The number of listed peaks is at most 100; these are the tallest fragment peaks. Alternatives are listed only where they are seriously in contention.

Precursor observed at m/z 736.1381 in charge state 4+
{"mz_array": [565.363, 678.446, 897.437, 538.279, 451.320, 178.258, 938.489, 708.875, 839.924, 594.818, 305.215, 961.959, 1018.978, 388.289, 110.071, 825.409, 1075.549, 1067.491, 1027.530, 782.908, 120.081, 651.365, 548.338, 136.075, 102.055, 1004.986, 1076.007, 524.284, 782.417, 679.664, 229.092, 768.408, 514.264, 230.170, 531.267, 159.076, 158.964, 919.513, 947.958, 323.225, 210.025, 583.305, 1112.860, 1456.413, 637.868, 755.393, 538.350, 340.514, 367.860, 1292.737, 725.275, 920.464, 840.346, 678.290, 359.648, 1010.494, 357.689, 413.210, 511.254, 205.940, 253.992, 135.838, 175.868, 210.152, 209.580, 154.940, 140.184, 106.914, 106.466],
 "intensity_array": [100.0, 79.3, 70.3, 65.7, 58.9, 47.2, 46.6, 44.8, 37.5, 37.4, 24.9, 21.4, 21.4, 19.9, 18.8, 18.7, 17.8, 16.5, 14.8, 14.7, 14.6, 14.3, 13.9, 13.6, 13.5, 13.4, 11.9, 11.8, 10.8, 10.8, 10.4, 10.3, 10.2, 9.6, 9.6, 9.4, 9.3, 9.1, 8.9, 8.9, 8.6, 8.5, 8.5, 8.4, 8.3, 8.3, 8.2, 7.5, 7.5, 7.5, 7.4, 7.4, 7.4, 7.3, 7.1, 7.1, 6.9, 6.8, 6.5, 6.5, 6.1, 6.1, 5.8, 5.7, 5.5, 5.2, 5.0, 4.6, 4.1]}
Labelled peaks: 451.32 y1 +K(tmtpro), 565.36 y2 +N, 678.45 y3 +I, 583.31 b2 +(tmtpro)-YD, 825.41 b4 +NQ, 938.49 b5 +I, 1075.55 b6 +H, 538.28 b6^2+, 594.82 b7^2+ +I, 651.37 b8^2+ +I, 708.88 b9^2+ +D, 782.42 b10^2+ +F, 839.92 b11^2+ +D, 897.44 b12^2+ +D, 961.96 b13^2+ +E, 1018.98 b14^2+ +N, 1076.01 b15^2+ +N, 548.34 y2-NH3, 1067.49 b15-NH3^2+, 229.09 internal NN, 102.06 immonium E, 110.07 immonium H, 120.08 immonium F, 136.08 immonium Y, 305.22 whole tag
Best hit: (tmtpro)-YDNQIHIIDFDDENNIINK(tmtpro)
Probability correct: 99%
Molecular formula: C118[13C]14H203N29[15N]4O42; Calculated mass: 2940.5114 Da; Explained intensity: 66%; Bond coverage: 16 of 18; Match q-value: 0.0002; Species: Mus musculus; Observed mass: 2940.523 Da

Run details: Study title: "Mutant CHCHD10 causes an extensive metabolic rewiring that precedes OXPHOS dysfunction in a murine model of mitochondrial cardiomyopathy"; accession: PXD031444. The sample under study is from Mus musculus. Sample conditions: material: heart. The digestion used trypsin. The instrument was Orbitrap Fusion Lumos, and the fragmentation method was HCD.